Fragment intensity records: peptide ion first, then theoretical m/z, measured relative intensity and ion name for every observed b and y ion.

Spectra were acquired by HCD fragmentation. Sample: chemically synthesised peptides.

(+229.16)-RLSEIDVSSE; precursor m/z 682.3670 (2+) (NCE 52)
'472.274','100' b_6 2+
'148.060','94' y_1
'715.430','54' b_4
'235.092','47' y_2
'386.271','40' b_1
'943.541','35' b_6
'414.761','17' b_5 2+
'586.387','15' b_3
'828.514','11' b_5
'499.355','10' b_2

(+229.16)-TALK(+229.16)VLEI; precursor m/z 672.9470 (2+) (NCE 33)
'607.400','100' b_7 2+
'542.878','62' b_6 2+
'486.336','49' b_5 2+
'436.802','22' b_4 2+
'331.218','11' b_1
'1014.676','11' y_7
'402.255','8' b_2
'830.555','8' y_5
'515.339','7' b_3
'943.639','5' y_6
'872.597','2' b_4
'971.665','1' b_5

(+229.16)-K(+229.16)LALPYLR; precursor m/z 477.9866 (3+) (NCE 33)
'442.820','100' b_4 2+
'572.878','78' b_6 2+
'175.119','54' y_1
'386.278','50' b_3 2+
'548.319','30' y_4
'629.420','22' b_7 2+
'294.218','18' b_1 2+
'350.760','16' b_2 2+
'491.347','15' b_5 2+
'732.440','11' y_6
'661.403','10' y_5
'845.524','10' y_7
'884.633','6' b_4
'274.663','4' y_4 2+
'288.203','2' y_2
'451.266','2' y_3
'587.428','2' b_1
'771.549','2' b_3
'1144.749','2' b_6
'700.512','1' b_2

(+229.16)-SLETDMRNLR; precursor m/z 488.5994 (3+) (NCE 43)
'345.197','100' y_5 2+
'175.119','35' y_1
'317.202','27' b_1
'430.286','23' b_2
'559.329','21' b_3
'775.404','19' b_5
'402.246','16' y_3
'288.203','7' y_2
'660.377','6' b_4
'453.235','4' y_7 2+
'531.776','4' b_7 2+
'279.677','3' y_4 2+
'588.798','3' b_8 2+
'645.340','2' b_9 2+
'574.298','1' y_9 2+
'689.388','1' y_5

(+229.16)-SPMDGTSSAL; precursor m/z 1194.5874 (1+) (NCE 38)
'317.202','100' b_1
'660.322','98' b_4
'545.295','17' b_3
'717.344','16' b_5
'818.392','12' b_6
'905.424','9' b_7
'992.456','7' b_8
'878.392','5' y_9
'414.255','4' b_2
'1063.493','4' b_9
'203.139','2' y_2

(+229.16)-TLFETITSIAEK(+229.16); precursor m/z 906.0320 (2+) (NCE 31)
'877.519','100' y_6
'376.276','61' y_1
'444.302','50' b_2
'576.355','47' y_3
'1091.651','44' y_8
'720.413','42' b_4
'1367.762','41' y_10
'331.218','38' b_1
'591.370','35' b_3
'776.472','35' y_5
'934.545','35' b_6
'505.318','33' y_2
'821.461','30' b_5
'1122.624','29' b_8
'1220.694','26' y_9
'689.440','22' y_4
'990.603','22' y_7
'1035.592','20' b_7
'1306.746','20' b_10
'1435.788','18' b_11
'1480.846','18' y_11

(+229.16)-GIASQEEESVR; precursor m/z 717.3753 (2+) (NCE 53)
'287.192','100' b_1
'175.119','94' y_1
'400.276','66' b_2
'471.313','62' b_3
'558.345','34' b_4
'361.219','29' y_3
'686.403','22' b_5
'490.262','15' y_4
'274.187','14' y_2
'815.446','14' b_6
'619.305','9' y_5
'944.489','5' b_7
'748.347','2' y_6
'1034.475','2' y_9

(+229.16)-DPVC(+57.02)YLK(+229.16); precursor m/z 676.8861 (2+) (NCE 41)
'345.197','100' b_1
'376.276','41' y_1
'1008.575','31' y_6
'489.360','25' y_2
'812.454','25' y_4
'701.349','22' b_4
'652.423','17' y_3
'442.250','15' b_2
'541.318','15' b_3
'864.412','10' b_5
'911.522','5' y_5
'977.496','5' b_6

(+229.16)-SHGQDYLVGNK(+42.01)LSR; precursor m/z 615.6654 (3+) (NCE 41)
'377.688','100' b_5 2+
'716.405','24' y_6
'320.174','20' b_4 2+
'754.368','17' b_5
'815.473','17' y_7
'454.261','16' b_2
'227.634','13' b_2 2+
'511.283','12' b_3
'175.119','8' y_1
'317.202','7' b_1
'256.145','5' b_3 2+
'262.151','5' y_2
'459.219','5' b_6 2+
'375.235','4' y_3
'639.341','4' b_4
'928.557','4' y_8
'545.341','3' y_4
'659.383','3' y_5
'917.431','3' b_6
'1091.621','1' y_9

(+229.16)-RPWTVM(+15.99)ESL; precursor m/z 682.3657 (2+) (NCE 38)
'219.134','100' y_2
'435.263','71' b_5 2+
'386.271','67' b_1
'573.302','62' b_7 2+
'508.781','50' b_6 2+
'132.102','48' y_1
'385.729','44' b_4 2+
'869.519','40' b_5
'616.818','33' b_8 2+
'770.451','25' b_4
'1145.598','25' b_7
'669.403','10' b_3
'495.212','8' y_4
'1016.555','6' b_6
'348.177','4' y_3
'978.460','4' y_8
'483.324','2' b_2

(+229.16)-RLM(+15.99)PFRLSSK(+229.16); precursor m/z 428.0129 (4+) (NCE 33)
'532.327','100' y_7 2+
'463.308','31' y_2
'376.276','24' y_1
'550.340','21' y_3
'483.800','20' y_6 2+
'193.639','10' b_1 2+
'355.220','9' y_7 3+
'349.543','8' b_6 3+
'445.760','8' b_5 2+
'663.424','6' y_4
'323.699','5' b_3 2+
'445.259','5' b_9 3+
'410.266','4' y_5 2+
'232.158','3' y_2 2+
'250.181','3' b_2 2+
'416.248','3' b_8 3+
'605.844','2' y_8 2+
'386.271','1' b_1
'499.355','1' b_2
'667.384','1' b_9 2+